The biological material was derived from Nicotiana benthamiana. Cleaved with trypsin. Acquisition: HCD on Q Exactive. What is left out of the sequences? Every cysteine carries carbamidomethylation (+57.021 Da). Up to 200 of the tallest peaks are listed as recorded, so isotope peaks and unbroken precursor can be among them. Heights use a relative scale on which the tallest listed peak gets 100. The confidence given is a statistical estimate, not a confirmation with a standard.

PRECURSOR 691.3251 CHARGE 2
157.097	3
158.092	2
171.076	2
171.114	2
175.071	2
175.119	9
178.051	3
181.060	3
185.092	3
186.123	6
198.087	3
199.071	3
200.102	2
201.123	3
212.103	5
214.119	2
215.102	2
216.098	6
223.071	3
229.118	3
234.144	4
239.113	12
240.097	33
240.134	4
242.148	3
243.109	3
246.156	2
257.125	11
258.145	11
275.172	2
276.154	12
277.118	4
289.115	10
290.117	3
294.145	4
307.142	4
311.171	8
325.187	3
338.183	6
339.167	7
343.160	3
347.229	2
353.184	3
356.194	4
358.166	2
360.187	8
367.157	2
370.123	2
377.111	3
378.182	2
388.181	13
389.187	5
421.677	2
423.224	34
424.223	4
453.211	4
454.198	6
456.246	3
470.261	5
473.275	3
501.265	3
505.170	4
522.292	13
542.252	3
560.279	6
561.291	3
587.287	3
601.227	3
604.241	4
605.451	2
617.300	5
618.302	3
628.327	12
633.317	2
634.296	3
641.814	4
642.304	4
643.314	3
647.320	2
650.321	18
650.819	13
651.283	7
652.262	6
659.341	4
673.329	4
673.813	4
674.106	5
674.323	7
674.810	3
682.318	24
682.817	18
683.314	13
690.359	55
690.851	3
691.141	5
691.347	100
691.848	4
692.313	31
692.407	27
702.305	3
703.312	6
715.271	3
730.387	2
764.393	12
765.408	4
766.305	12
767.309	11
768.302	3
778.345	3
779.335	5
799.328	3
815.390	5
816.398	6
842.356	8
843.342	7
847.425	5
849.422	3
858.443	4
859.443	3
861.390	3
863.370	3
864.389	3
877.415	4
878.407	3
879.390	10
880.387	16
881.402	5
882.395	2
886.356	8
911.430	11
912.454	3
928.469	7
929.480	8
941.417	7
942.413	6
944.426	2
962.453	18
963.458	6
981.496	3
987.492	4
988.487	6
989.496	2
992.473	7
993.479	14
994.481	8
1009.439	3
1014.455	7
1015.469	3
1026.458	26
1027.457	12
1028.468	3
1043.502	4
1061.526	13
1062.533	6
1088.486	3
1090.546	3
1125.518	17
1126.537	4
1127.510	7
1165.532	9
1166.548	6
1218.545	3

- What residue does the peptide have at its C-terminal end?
  Lysine (K)

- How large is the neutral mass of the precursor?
  1380.636 Da = 2 × (m/z − 1.00728).

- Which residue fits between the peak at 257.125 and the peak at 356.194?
  Taking the difference yields 99.069, in agreement with valine (V), residue mass 99.068.

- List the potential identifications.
  QQVDM[+15.9949]NQVFEK
Certainty: 99%

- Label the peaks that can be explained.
  239.113 b2-H2O, 240.097 b2-NH3, 257.125 b2, 258.145 y2-H2O, 276.154 y2, 338.183 b3-H2O, 339.167 b3-NH3, 343.160 internal QVD, 356.194 b3, 377.111 internal DM[+15.9949]N, 423.224 y3, 424.223 y3+i, 453.211 b4-H2O, 454.198 b4-NH3, 505.170 internal DM[+15.9949]NQ, 522.292 y4, 601.227 b5-NH3, 682.318 p-H2O(2+), 682.817 p-H2O(2+)+i, 683.314 p-H2O(2+)+2i, 715.271 b6-NH3, 764.393 y6, 911.430 y7, 941.417 b8-H2O, 942.413 b8-H2O+i, 962.453 y8-CH4SO, 963.458 y8-CH4SO+i, 1009.439 y8-NH3, 1026.458 y8, 1027.457 y8+i, 1028.468 y8+2i, 1061.526 y9-CH4SO, 1062.533 y9-CH4SO+i, 1088.486 b9-H2O, 1125.518 y9

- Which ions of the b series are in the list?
  b2 and b3.

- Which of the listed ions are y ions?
  y2, y3, y4, y6, y7, y8 and y9.

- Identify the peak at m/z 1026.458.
  The peak at m/z 1026.458 is assigned to y8, which represents the last 8 residues (DMNQVFEK), charge 1+.

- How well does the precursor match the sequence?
  Referenced to the computed m/z of 691.3245, the error is +0.9 ppm.